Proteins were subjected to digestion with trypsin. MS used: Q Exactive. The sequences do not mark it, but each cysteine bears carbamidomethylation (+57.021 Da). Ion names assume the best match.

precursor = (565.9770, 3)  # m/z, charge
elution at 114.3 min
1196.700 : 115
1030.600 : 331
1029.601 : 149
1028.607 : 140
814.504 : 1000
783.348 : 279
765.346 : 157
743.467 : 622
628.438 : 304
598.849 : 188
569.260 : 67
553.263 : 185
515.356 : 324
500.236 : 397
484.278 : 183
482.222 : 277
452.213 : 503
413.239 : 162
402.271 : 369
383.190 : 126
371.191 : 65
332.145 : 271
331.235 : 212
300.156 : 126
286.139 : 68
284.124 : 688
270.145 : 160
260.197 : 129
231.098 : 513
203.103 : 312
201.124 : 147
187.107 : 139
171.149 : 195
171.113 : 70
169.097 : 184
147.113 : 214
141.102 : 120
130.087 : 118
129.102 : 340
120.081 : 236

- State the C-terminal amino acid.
  Residue: lysine (K).

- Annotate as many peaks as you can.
  147.11: y1, 260.20: y2, 331.24: y3, 402.27: y4, 515.36: y5, 628.44: y6, 743.47: y7, 814.50: y8, 1028.61: y10, 1196.70: y12, 598.85: y12++, 231.10: b2, 500.24: b5, 783.35: b8, 129.10: y1-H2O, 130.09: y1-NH3, 284.12: b3-H2O, 482.22: b5-H2O, 765.35: b8-H2O, 203.10: a2, 141.10: internal-PA-CO, 169.10: internal-PA, 171.11: internal-VA, 270.15: internal-ATP, 286.14: internal-ADV, 300.16: internal-ADL, 383.19: internal-PADV, 413.24: internal-ADLL, 569.26: internal-PADVAD

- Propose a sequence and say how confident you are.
  TEATPPADVADLLAALK (high)

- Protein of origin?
  Chaperone protein HtpG (htpG, A0ABX6EJZ7, Methylocystis rosea), residues 549 to 565.

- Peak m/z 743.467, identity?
  The ion y7 gives the peak at m/z 743.467; it corresponds to the last 7 residues (DLLAALK), charge 1+.

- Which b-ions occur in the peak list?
  b2, b5 and b8.